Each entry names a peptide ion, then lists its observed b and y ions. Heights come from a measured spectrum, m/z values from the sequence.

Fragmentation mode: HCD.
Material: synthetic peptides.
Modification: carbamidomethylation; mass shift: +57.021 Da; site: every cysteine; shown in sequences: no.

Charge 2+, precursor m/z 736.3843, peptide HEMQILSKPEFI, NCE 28
132.102 -> 3.3 y_1
267.109 -> 100.0 b_2
279.170 -> 26.4 y_2
398.149 -> 18.2 b_3
408.213 -> 1.7 y_3
417.242 -> 1.3 y_7(2+)
505.266 -> 68.6 y_4
526.208 -> 35.2 b_4
532.781 -> 4.6 b_9(2+)
597.303 -> 12.8 b_10(2+)
633.361 -> 14.6 y_5
639.292 -> 47.8 b_5
670.837 -> 13.1 b_11(2+)
720.393 -> 19.1 y_6
752.376 -> 41.3 b_6
833.477 -> 19.1 y_7
839.408 -> 19.3 b_7
946.561 -> 8.7 y_8
967.503 -> 24.0 b_8
1074.619 -> 6.0 y_9
1193.598 -> 3.6 b_10
1205.660 -> 18.8 y_10
1334.702 -> 6.1 y_11

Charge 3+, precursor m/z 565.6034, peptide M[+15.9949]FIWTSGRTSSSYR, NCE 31
175.119 -> 4.8 y_1
295.111 -> 15.4 b_2
338.182 -> 0.4 y_2
408.195 -> 18.7 b_3
425.214 -> 1.0 y_3
457.228 -> 3.1 y_8(2+)
500.744 -> 11.9 y_9(2+)
512.246 -> 0.5 y_4
551.268 -> 28.4 y_10(2+)
594.274 -> 2.6 b_4
599.278 -> 0.7 y_5
635.798 -> 4.8 b_11(2+)
644.307 -> 100.0 y_11(2+)
700.326 -> 2.2 y_6
700.849 -> 62.5 y_12(2+)
774.384 -> 16.2 y_13(2+)
1270.589 -> 0.4 b_11

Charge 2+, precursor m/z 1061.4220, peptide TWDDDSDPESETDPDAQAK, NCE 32
147.113 -> 3.3 y_1
218.150 -> 9.2 y_2
288.134 -> 38.9 b_2
346.208 -> 5.7 y_3
403.161 -> 16.3 b_3
417.246 -> 18.2 y_4
518.188 -> 7.7 b_4
532.273 -> 2.4 y_5
629.325 -> 100.0 y_6
633.215 -> 8.3 b_5
644.289 -> 6.9 y_12(2+)
720.247 -> 3.1 b_6
744.352 -> 11.9 y_7
835.274 -> 10.2 b_7
845.400 -> 15.8 y_8
860.345 -> 1.5 y_16(2+)
974.443 -> 10.8 y_9
1061.475 -> 41.1 y_10
1190.517 -> 4.3 y_11
1287.570 -> 78.1 y_12
1402.597 -> 8.1 y_13
1489.629 -> 5.9 y_14
1604.656 -> 3.7 y_15
1719.683 -> 1.6 y_16
1834.710 -> 5.0 y_17

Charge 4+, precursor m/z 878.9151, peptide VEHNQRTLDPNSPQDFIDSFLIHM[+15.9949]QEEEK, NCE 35
147.113 -> 31.8 y_1
229.118 -> 14.6 b_2
276.155 -> 25.3 y_2
366.177 -> 29.6 b_3
382.694 -> 6.0 b_6(2+)
405.198 -> 11.6 y_3
433.217 -> 57.8 b_7(2+)
473.700 -> 17.6 y_7(2+)
480.220 -> 14.9 b_4
489.759 -> 6.1 b_8(2+)
530.242 -> 12.6 y_8(2+)
547.273 -> 100.0 b_9(2+)
577.940 -> 4.4 b_15(3+)
586.784 -> 4.2 y_9(2+)
595.799 -> 8.2 b_10(2+)
608.279 -> 4.5 b_5
652.821 -> 27.9 b_11(2+)
660.319 -> 7.0 y_10(2+)
662.299 -> 14.9 y_5
696.337 -> 28.7 b_12(2+)
703.835 -> 9.1 y_11(2+)
707.998 -> 12.0 y_17(3+)
761.348 -> 7.5 y_12(2+)
809.335 -> 24.3 y_6
817.890 -> 11.7 y_13(2+)
865.427 -> 43.3 b_7
866.406 -> 38.9 b_15(2+)
883.411 -> 23.3 y_22(3+)
939.940 -> 17.3 b_16(2+)
946.393 -> 43.1 y_7
978.512 -> 10.8 b_8
996.482 -> 10.7 b_17(2+)
1059.478 -> 22.8 y_8
1061.494 -> 17.5 y_17(2+)
1093.538 -> 89.7 b_9
1172.562 -> 13.0 y_9
1304.634 -> 11.2 b_11
1391.666 -> 12.9 b_12
1521.689 -> 13.0 y_12

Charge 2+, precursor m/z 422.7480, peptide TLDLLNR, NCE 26
175.119 -> 3.5 y_1
215.139 -> 17.3 b_2
289.162 -> 4.8 y_2
330.166 -> 8.0 b_3
372.224 -> 1.2 y_6(2+)
402.246 -> 13.0 y_3
443.250 -> 0.6 b_4
515.330 -> 19.1 y_4
630.357 -> 100.0 y_5
743.441 -> 5.2 y_6

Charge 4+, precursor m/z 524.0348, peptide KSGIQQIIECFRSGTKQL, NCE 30
132.102 -> 16.2 y_1
216.134 -> 1.5 b_2
257.653 -> 9.2 b_5(2+)
260.160 -> 7.5 y_2
321.682 -> 13.4 b_6(2+)
378.224 -> 3.0 b_7(2+)
386.240 -> 18.1 b_4
388.255 -> 2.0 y_3
395.233 -> 1.5 y_7(2+)
446.899 -> 5.1 y_11(3+)
468.767 -> 2.1 y_8(2+)
514.298 -> 19.3 b_5
548.782 -> 19.8 y_9(2+)
613.303 -> 55.0 y_10(2+)
633.357 -> 2.6 y_6
642.357 -> 41.6 b_6
652.837 -> 1.3 b_11(2+)
669.845 -> 100.0 y_11(2+)
726.387 -> 20.3 y_12(2+)
755.441 -> 13.4 b_7
790.417 -> 8.0 y_13(2+)
936.526 -> 1.8 y_8
1096.557 -> 2.8 y_9
1225.599 -> 1.1 y_10

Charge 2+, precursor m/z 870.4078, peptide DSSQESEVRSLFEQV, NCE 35
118.086 -> 15.2 y_1
203.066 -> 59.6 b_2
246.145 -> 69.3 y_2
290.098 -> 5.5 b_3
375.187 -> 5.3 y_3
418.157 -> 20.6 b_4
489.274 -> 4.6 y_8(2+)
509.725 -> 4.7 b_9(2+)
522.256 -> 4.9 y_4
547.199 -> 33.5 b_5
553.241 -> 5.3 b_10(2+)
634.231 -> 6.2 b_6
878.473 -> 79.9 y_7
977.541 -> 60.3 y_8
1018.444 -> 27.8 b_9
1105.476 -> 28.1 b_10
1106.584 -> 34.0 y_9
1193.616 -> 100.0 y_10
1218.560 -> 50.7 b_11
1322.659 -> 49.9 y_11
1365.628 -> 26.9 b_12
1450.717 -> 6.3 y_12
1494.671 -> 16.1 b_13

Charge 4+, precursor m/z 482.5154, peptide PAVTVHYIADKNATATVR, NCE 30
169.097 -> 42.4 b_2
175.119 -> 16.8 y_1
268.166 -> 13.0 b_3
303.174 -> 61.4 b_6(2+)
369.213 -> 17.7 b_4
375.235 -> 23.9 y_3
384.706 -> 29.4 b_7(2+)
437.235 -> 10.3 b_12(3+)
446.272 -> 65.4 y_4
468.282 -> 13.7 b_5
487.260 -> 21.4 y_13(3+)
523.783 -> 38.6 y_10(2+)
534.280 -> 22.0 b_10(2+)
547.320 -> 100.0 y_5
580.325 -> 34.1 y_11(2+)
586.988 -> 24.7 y_16(3+)
598.327 -> 15.0 b_11(2+)
605.341 -> 49.8 b_6
610.667 -> 48.8 y_17(3+)
618.357 -> 75.9 y_6
661.857 -> 44.1 y_12(2+)
730.386 -> 32.2 y_13(2+)
732.400 -> 44.7 y_7
830.444 -> 13.6 y_15(2+)